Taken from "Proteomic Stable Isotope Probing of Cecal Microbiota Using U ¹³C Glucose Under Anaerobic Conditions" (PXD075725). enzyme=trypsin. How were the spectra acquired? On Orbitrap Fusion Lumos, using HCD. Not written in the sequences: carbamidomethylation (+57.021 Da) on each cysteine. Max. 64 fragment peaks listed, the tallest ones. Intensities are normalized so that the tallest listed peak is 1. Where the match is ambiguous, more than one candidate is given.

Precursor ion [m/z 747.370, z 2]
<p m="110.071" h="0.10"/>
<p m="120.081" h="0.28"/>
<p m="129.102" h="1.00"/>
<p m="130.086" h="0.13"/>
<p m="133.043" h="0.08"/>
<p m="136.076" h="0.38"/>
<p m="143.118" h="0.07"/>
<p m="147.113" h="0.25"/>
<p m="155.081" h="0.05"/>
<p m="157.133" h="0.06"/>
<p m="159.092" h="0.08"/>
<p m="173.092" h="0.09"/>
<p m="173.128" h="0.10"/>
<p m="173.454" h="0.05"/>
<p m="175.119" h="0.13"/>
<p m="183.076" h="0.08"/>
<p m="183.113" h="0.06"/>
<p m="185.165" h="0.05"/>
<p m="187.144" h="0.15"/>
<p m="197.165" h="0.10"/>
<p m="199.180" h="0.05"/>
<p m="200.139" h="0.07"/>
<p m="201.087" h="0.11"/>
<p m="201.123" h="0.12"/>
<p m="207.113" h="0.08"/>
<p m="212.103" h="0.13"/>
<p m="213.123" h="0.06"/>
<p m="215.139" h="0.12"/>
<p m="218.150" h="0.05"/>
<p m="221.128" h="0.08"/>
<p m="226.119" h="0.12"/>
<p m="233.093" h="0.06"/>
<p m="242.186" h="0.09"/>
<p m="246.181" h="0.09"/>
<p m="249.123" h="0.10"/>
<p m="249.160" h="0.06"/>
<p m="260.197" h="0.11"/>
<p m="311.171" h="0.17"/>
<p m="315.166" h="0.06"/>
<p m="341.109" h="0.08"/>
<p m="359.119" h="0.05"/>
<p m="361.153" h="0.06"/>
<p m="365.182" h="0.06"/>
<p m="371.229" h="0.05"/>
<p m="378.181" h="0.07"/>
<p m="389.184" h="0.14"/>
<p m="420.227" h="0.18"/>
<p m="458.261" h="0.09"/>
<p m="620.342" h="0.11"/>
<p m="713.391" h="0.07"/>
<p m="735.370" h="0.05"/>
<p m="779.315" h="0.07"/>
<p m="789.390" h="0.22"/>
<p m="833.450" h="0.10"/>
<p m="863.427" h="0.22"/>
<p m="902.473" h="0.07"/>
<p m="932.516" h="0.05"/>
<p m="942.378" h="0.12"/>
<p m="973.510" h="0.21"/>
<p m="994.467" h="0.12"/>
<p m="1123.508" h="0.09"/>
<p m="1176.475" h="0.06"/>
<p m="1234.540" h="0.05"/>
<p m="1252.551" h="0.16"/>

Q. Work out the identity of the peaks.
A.
m/z 147.113: y1 +K
m/z 260.197: y2 +I
m/z 420.227: y3 +C
m/z 620.342: y5 +SI
m/z 735.370: y6 +D
m/z 863.427: y8 +GA
m/z 994.467: y9 +M
m/z 1123.508: y10 +E
m/z 1252.551: y11 +E
m/z 242.186: b2 +KI
m/z 371.229: b3 +E
m/z 1234.540: b11
m/z 129.102: y1-18
m/z 130.086: y1-17
m/z 361.153: int SIC
m/z 133.043: immonium C(cam)

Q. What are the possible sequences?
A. KIEEMGADSICIK
Assignment confidence: high

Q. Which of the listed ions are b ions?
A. b2, b3 and b11.

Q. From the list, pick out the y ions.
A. y1, y2, y3, y5, y6, y8, y9, y10 and y11.

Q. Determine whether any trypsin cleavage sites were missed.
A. missed=1; after K1.

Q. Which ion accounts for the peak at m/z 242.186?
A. m/z 242.186 is assigned as b2, that is, the first 2 residues (KI), charge 1+.